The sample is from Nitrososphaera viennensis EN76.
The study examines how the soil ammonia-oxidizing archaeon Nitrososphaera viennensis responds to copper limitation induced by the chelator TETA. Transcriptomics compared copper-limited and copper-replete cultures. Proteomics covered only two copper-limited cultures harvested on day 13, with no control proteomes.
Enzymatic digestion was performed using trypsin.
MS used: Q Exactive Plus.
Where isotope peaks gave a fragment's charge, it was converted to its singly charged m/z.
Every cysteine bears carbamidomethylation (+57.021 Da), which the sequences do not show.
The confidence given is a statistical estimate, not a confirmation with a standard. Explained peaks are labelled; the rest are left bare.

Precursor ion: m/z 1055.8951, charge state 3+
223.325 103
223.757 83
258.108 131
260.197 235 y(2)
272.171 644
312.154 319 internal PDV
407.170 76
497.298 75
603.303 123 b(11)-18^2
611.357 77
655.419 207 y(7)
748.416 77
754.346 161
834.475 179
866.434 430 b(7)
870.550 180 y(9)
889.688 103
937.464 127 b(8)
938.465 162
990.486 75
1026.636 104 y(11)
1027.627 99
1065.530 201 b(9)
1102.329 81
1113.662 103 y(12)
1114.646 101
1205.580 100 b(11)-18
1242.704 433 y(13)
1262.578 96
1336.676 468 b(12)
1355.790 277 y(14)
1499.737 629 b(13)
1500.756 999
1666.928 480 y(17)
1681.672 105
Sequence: HGPFQWLAQGTLYPDVIESGVSKGPAAVIK, good, 90%
Modifications: none
Elemental formula: C147H225N37O41
Error: -0.8 ppm
Bonds covered: 12 of 29
Precursor neutral mass: 3164.663 Da
Residues whose order the peaks leave open: H1-L7, G10-L12, P14-V16, G20-V21, S22-K23, G24-V28, I29-K30